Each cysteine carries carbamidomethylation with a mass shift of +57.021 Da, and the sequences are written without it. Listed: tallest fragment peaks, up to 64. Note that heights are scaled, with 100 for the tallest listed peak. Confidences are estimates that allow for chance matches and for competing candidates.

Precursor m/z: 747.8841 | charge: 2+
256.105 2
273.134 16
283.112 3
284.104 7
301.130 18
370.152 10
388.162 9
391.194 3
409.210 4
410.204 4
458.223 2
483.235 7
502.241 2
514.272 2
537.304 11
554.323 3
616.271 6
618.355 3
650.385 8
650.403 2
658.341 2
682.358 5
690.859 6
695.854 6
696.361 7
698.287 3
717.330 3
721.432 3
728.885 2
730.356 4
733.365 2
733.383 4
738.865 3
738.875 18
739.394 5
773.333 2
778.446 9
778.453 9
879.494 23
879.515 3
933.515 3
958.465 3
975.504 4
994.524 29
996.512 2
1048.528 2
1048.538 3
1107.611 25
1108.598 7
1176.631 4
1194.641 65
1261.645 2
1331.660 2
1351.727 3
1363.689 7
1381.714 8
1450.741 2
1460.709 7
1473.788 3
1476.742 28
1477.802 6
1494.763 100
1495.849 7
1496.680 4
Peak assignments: precursor 1494.763; y11 1194.641; y9 994.524; y10 1107.611; y8 879.494; precursor-H2O++ 738.875; b2 301.130; a2 273.134; y4 537.304; b3-H2O 370.152; y7 778.446; b3 388.162; y5 650.385; y12-NH3 1363.689; b4-H2O 483.235; b2-NH3 284.104; y12++ 690.859; b5 616.271; y12-NH3++ 682.358; y3 409.210; y11-H2O 1176.631; y6 721.432; b9 958.465; b6 717.330; y3-H2O 391.194
Match: NWSIDTGALKFDK
Certainty: high
PTMs: none; Chemical formula: C68H103N17O21; Calculated monoisotopic mass: 1493.7514 Da; Precursor error: +1.5 ppm; Matched intensity: 70%; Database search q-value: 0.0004; Observed mass: 1493.754 Da

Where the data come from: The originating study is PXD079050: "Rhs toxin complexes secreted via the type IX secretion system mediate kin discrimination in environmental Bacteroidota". The origin of the sample is Chryseobacterium nematophagum. Conditions of this sample: material: culture supernatant (secreted proteins); genotype: wild type; time: overnight culture; extract: TCA precipitation. Digested with trypsin. Instrument: timsTOF HT.